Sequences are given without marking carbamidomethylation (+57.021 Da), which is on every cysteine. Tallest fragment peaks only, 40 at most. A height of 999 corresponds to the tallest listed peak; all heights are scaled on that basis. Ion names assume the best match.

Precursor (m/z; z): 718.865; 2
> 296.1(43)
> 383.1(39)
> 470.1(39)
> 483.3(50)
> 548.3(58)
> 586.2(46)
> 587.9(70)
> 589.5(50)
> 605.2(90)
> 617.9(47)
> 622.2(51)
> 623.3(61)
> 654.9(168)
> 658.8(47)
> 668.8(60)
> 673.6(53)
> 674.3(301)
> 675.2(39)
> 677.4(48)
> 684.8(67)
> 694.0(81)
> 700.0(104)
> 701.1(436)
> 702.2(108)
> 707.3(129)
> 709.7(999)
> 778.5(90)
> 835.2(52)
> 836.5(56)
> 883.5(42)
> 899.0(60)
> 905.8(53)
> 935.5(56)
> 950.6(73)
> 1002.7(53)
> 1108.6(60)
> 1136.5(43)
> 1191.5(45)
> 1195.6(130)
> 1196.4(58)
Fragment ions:
mz,ion
470.1,b5-NH3
654.9,y13^2+
673.6,b7
709.7,parent-H2O^2+
883.5,b9-NH3
950.6,y9
1108.6,y11
1195.6,y12
1196.4,y12 iso1
Best hit: QLSASSVNITSDSK
Confidence in the match: fairly high, 90%
Mods: none
Share of listed intensity explained: 39%
Protein match: Acyl carrier protein (KP509_26G015200, A0A8T2RL48)
Location: 73-86
Species: Ceratopteris richardii
Observed mass: 1435.715 Da
Order not fixed by the main ion series: A4-S5, S6-V7, N8-K14

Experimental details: The sample originates from Ceratopteris richardii. Recorded for this sample: run type: fraction series; material: frond extract; extract: native extract, size exclusion chromatography. Proteolytic enzyme: trypsin. The peptides were measured on Orbitrap Fusion. MS2 resolution: low (0.5 m/z tolerance).